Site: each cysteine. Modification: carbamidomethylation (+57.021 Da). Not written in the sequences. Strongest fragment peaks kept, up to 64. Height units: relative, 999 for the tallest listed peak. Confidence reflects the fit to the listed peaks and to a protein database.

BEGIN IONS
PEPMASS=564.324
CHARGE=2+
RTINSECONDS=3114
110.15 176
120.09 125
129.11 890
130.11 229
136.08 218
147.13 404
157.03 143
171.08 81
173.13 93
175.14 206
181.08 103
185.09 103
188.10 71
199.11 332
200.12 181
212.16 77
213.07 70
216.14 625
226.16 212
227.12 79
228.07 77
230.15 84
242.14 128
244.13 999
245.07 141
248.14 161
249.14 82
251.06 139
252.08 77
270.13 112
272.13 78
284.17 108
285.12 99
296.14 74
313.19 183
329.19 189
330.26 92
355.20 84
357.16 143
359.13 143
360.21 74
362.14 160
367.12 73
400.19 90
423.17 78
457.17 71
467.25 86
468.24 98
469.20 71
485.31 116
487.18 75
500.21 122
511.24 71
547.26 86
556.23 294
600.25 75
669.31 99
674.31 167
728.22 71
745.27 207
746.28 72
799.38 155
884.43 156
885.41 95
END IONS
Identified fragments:
129.11  y1-H2O+
147.13  y1+
188.10  a2+
199.11  b2-NH3+
216.14  b2+
226.16  y2-H2O+
244.13  y2+
329.19  b3+
359.13  y3+
400.19  b4+
487.18  y4+
500.21  a5+
511.24  b5-NH3+
600.25  y5+
799.38  y7+
884.43  b8+
885.41  b8+ 13C
Possible identities:
1. TNIAQLKDPK, very strong, 99%
Chemical formula: C49H86N14O16 | Explained intensity: 46% | Backbone bonds with an ion: 8 of 9 | Protein: Glycine betaine/proline betaine-binding periplasmic protein (proX, P0AFM3) | Neutral mass: 1126.633 Da

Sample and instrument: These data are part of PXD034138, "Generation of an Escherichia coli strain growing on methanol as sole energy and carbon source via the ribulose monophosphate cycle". This one is from Escherichia coli. Sample conditions: material: cells. The protein sample was treated with trypsin for digestion. The experiment used Orbitrap Fusion Lumos as its mass spectrometer. Fragment tolerance: 0.5 m/z.